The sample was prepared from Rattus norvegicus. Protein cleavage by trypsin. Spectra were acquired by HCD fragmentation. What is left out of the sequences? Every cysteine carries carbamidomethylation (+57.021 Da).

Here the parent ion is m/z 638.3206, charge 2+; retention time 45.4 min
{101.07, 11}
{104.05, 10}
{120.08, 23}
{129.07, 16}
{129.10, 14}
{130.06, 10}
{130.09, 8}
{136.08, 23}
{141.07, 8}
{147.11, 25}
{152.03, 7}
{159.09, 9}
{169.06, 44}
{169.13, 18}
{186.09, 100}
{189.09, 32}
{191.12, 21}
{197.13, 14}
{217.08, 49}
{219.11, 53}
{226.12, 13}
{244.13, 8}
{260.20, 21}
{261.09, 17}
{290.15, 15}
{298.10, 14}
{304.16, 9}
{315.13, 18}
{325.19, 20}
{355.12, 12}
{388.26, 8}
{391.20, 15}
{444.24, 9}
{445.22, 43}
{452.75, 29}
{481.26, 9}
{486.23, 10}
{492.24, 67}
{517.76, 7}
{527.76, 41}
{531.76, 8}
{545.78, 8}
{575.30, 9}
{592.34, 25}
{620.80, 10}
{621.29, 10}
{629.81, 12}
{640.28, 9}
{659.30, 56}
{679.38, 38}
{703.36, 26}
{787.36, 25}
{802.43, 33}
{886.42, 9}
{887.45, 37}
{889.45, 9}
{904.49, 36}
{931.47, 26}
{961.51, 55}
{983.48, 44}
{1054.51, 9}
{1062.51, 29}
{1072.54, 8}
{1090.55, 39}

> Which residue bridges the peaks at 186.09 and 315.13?
The interval measures 129.04 and matches glutamate (E), residue mass 129.04.

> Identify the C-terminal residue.
K = lysine.

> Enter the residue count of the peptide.
12 residues in total.

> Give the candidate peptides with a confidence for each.
GQEGPQSGFQLK
Reliability: 99%

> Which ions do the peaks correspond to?
imm. Q at 101.07, imm. F at 120.08, y1-18 at 129.10, y1-17 at 130.09, y1 at 147.11, b2-17 at 169.06, b2 at 186.09, y2 at 260.20, b3-17 at 298.10, b3 at 315.13, b4-17 at 355.12, y3 at 388.26, y8-17^2 at 444.24, y8^2 at 452.75, y9^2 at 481.26, y10^2 at 545.78, y5 at 592.34, precursor-17^2 at 629.81, y6 at 679.38, y8-17 at 887.45, y8 at 904.49, y9 at 961.51, y10-18 at 1072.54, y10 at 1090.55
Probably mixed in: FAAPVQPEEER, 2+, precursor 636.81. Ions: b2 at 219.11, b3 at 290.15, y2 at 304.16, y5 at 659.30, y6 at 787.36, y7 at 886.42, y8 at 983.48, y9 at 1054.51